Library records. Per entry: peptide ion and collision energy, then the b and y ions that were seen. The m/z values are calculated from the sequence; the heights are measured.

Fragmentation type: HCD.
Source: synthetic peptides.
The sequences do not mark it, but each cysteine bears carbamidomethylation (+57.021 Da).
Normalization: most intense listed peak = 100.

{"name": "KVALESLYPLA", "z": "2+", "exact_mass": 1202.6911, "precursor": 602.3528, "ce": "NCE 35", "m_z": [203.14,228.17,299.21,300.19,371.23,412.29,452.76,463.26,501.29,541.33,628.37,741.45,904.51], "ab": [14,1,3,100,2,4,3,7,3,5,8,41,69], "assignment": ["y2","b2","b3","y3","b7^2","b4","b8^2","y4","b9^2","b5","b6","b7","b8"]}

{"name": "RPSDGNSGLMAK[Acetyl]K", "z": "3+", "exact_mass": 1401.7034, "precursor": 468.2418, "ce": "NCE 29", "m_z": [147.11,254.16,260.15,314.15,316.69,317.22,357.66,386.17,388.26,456.22,513.24,519.30,627.28,628.81,632.38,689.40,771.34,776.43,884.42], "ab": [11,5,8,2,6,25,10,6,52,12,19,100,35,1,22,20,57,6,15], "assignment": ["y1","b2","y4^2","b6^2","y5^2","y2","b7^2","b8^2","y3","b4","b5","y4","b6","b12^2","y5","y6","b8","y7","b9"]}

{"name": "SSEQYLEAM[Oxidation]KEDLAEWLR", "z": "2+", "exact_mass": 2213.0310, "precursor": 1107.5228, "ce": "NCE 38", "m_z": [175.07,175.12,288.20,304.11,432.17,474.28,595.24,603.32,674.36,708.32,787.45,902.47,1031.52,1159.61,1306.65,1377.68,1506.73], "ab": [12,43,10,23,36,48,19,13,21,3,100,46,48,42,4,7,3], "assignment": ["b2","y1","y2","b3","b4","y3","b5","y4","y5","b6","y6","y7","y8","y9","y10","y11","y12"]}

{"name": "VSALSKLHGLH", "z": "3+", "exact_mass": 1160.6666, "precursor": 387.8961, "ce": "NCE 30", "m_z": [156.08,187.11,232.12,269.16,326.18,352.71,396.23,452.77,463.24,488.29,531.81,576.33,704.42,791.45,904.54], "ab": [100,21,4,8,34,11,43,45,38,30,54,29,17,48,12], "assignment": ["y1","b2","y4^2","y2","y3","y6^2","y7^2","y8^2","y4","y9^2","y10^2","y5","y6","y7","y8"]}

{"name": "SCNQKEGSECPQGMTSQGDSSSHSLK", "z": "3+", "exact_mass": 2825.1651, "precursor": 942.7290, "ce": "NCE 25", "m_z": [248.07,260.20,347.23,490.17,617.29,658.35,682.81,703.28,711.32,731.79,745.38,747.31,797.31,823.88,860.41,903.89,917.43,955.38,1020.41,1040.44,1045.49,1084.92,1104.96,1132.52,1169.01,1180.44,1233.57,1240.48,1290.06,1340.54,1405.55,1421.63], "ab": [20,12,24,16,20,12,12,20,24,28,36,24,28,100,12,32,80,20,36,12,28,12,20,84,24,60,72,16,32,12,12,40], "assignment": ["b2","y2","y3","b4","y12^2","y6","y13^2","b12^2","y14^2","b13^2","y7","b6","b14^2","y16^2","y8","y17^2","y9","b17^2","b9","y20^2","y10","b20^2","y21^2","y11","y22^2","b10","y12","b23^2","y24^2","b25^2","b12","y14"]}

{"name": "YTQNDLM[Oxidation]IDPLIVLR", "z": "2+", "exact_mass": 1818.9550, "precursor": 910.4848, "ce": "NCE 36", "m_z": [175.12,265.12,288.20,387.27,500.36,622.25,710.49,825.52,938.60,1085.64,1198.72,1313.75,1427.79], "ab": [10,3,6,12,4,2,100,12,12,4,2,1,1], "assignment": ["y1","b2","y2","y3","y4","b5","y6","y7","y8","y9","y10","y11","y12"]}

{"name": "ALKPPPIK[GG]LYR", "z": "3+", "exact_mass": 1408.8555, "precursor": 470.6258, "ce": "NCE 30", "m_z": [175.12,185.13,254.17,302.69,313.22,338.18,347.21,410.28,451.27,452.27,480.31,500.80,507.33,549.33,604.38,613.37,693.40,717.47,806.49,903.54,1000.59,1097.65], "ab": [17,11,18,12,3,25,6,16,52,29,2,55,23,100,2,25,63,5,15,22,17,3], "assignment": ["y1","b2","b5^2","b6^2","b3","y2","y4^2","b4","y3","y6^2","b8^2","y7^2","b5","y8^2","b6","y9^2","y4","b7","y5","y6","y7","y8"]}

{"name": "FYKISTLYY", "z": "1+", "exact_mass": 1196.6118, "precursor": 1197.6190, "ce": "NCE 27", "m_z": [311.14,345.14,439.23,552.32,639.35,740.40,759.39,853.48,887.49,1016.55], "ab": [12,7,34,97,28,51,7,100,26,64], "assignment": ["b2","y2","b3","b4","b5","b6","y6","b7","y7","b8"]}

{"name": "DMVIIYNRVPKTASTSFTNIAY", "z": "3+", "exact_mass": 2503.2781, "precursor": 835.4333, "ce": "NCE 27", "m_z": [182.08,247.07,253.12,346.14,366.20,459.23,503.26,572.31,735.37,888.97,962.50,1005.52,1013.03,1070.05,1080.08,1104.59,1126.59,1162.11], "ab": [29,19,31,29,1,22,3,10,4,19,13,6,10,100,3,34,9,3], "assignment": ["y1","b2","y2","b3","y3","b4","b8^2","b5","b6","b16^2","b17^2","b8","b18^2","b19^2","y19^2","b9","b20^2","b21^2"]}

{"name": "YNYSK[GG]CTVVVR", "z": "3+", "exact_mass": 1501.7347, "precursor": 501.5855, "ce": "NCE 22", "m_z": [175.12,187.13,236.67,274.19,278.11,287.19,367.20,373.26,385.68,441.18,465.69,472.32,488.27,516.22,528.21,531.79,565.75,573.37,613.32,670.34,733.40,770.35,930.38,975.54,1031.43,1062.57,1130.49], "ab": [9,2,5,19,51,4,16,85,5,11,7,56,19,8,7,37,7,51,100,37,25,7,4,1,7,3,1], "assignment": ["y1","y3^2","y4^2","y2","b2","y5^2","y6^2","y3","b5^2","b3","b6^2","y4","y7^2","b7^2","b4","y8^2","b8^2","y5","y9^2","y10^2","y6","b5","b6","y7","b7","y8","b8"]}

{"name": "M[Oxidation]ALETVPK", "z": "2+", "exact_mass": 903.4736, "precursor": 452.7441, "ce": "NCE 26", "m_z": [147.11,219.08,244.17,332.16,343.23,343.71,461.21,562.25,573.32,661.32,686.41,757.45], "ab": [6,31,100,16,7,4,5,5,41,6,53,18], "assignment": ["y1","b2","y2","b3","y3","y6^2","b4","b5","y5","b6","y6","y7"]}

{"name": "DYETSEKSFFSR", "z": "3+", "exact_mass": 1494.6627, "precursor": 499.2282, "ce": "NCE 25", "m_z": [175.12,262.15,279.10,386.21,408.14,409.22,450.73,494.25,544.77,556.29,609.29,643.32,690.83,771.41], "ab": [2,2,17,2,4,8,3,16,54,3,100,7,4,2], "assignment": ["y1","y2","b2","y6^2","b3","y3","y7^2","y8^2","y9^2","y4","y10^2","y5","y11^2","y6"]}

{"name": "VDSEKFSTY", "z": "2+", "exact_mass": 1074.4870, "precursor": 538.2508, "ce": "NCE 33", "m_z": [182.08,215.10,283.13,302.13,370.16,431.18,517.23,559.27,645.32,706.34,774.37,793.37,861.40,894.42,976.43], "ab": [100,97,32,8,2,6,4,4,46,12,16,11,76,9,62], "assignment": ["y1","b2","y2","b3","y3","b4","y4","b5","y5","b6","y6","b7","y7","b8","y8"]}